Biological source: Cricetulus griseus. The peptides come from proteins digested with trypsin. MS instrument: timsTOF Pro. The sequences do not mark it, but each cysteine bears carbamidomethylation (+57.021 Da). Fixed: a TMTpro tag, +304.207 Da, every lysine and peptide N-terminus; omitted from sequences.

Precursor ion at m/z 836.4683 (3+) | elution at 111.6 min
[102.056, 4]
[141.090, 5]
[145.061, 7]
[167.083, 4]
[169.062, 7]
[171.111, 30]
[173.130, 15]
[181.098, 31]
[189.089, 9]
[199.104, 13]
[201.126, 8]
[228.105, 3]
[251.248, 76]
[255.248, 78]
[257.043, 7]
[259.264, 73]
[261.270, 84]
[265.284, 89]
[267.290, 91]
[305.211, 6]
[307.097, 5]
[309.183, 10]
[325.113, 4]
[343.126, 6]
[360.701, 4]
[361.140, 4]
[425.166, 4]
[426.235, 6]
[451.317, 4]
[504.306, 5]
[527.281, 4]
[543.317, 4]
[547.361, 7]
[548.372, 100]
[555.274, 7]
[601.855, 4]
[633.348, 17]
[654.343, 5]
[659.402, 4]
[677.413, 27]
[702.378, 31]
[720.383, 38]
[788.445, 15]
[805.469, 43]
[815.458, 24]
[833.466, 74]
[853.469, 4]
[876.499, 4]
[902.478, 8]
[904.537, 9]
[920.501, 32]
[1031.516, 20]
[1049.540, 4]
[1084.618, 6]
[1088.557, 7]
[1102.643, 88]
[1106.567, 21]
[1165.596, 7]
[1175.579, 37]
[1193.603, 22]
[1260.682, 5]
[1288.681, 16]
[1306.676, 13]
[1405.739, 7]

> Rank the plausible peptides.
AQESISEGSLVPTVQEPK
Estimated confidence: confident

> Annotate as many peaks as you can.
451.32,y1
548.37,y2
677.41,y3
805.47,y4
904.54,y5
1102.64,y7
504.31,b2
633.35,b3
720.38,b4
833.47,b5
920.50,b6
1049.54,b7
1106.57,b8
1193.60,b9
1306.68,b10
1405.74,b11
659.40,y3-H2O
788.45,y4-NH3
1084.62,y7-H2O
543.32,y7-NH3²⁺
702.38,b4-H2O
815.46,b5-H2O
902.48,b6-H2O
1031.52,b7-H2O
1088.56,b8-H2O
1175.58,b9-H2O
1288.68,b10-H2O
1165.60,a9
145.06,int. GS
426.24,int. PTVQ
555.27,int. PTVQE
102.06,E immonium
305.21,cleaved tag

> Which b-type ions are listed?
b2, b3, b4, b5, b6, b7, b8, b9, b10 and b11.

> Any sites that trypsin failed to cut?
None were missed.

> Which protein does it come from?
protein disulfide-isomerase (Tmx3, A0A9J7FHT2), residues 457 to 474; number of other genes with the same peptide: 2.

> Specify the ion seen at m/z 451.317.
m/z 451.317 is due to y1, that is, the last residue (K), charge 1+.